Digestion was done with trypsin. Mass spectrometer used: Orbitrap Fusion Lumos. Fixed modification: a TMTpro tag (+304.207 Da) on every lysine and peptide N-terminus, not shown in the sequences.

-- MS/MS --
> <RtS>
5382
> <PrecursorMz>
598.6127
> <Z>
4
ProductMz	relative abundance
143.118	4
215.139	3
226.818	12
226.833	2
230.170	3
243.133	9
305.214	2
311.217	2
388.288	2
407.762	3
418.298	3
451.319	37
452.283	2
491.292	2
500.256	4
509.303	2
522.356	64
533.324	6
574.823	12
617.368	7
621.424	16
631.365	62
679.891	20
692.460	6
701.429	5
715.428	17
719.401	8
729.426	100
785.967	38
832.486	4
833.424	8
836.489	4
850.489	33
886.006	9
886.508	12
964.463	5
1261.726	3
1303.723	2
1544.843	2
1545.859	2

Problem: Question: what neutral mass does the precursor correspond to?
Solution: The m/z less the proton mass (1.00728), all multiplied by 4, is 2390.422 Da.

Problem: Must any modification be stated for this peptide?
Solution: No, there is none to report.

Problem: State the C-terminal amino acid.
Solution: Lysine [K].

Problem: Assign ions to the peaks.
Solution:
- y1, 451.319
- y2, 522.356
- y3, 621.424
- y3++, 311.217
- y4, 692.460
- b1, 418.298
- b6++, 509.303
- b7++, 574.823
- b8, 1261.726
- b8++, 631.365
- b9++, 679.891
- b10++, 729.426
- b11++, 785.967
- b12++, 850.489
- b13++, 886.006
- b4-NH3, 715.428
- int(LE-CO), 215.139
- int(LE), 243.133
- cleaved tag, 305.214
- b13++ isotope, 886.508

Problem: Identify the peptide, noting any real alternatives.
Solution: ISNIREMLPVLEAVAK - 99%
Apparently also in the isolation window: VEWLMGYLTSHR [z=3] - y4 500.256, b2 533.324, b3 719.401, b4 832.486, y7 833.424, y8 964.463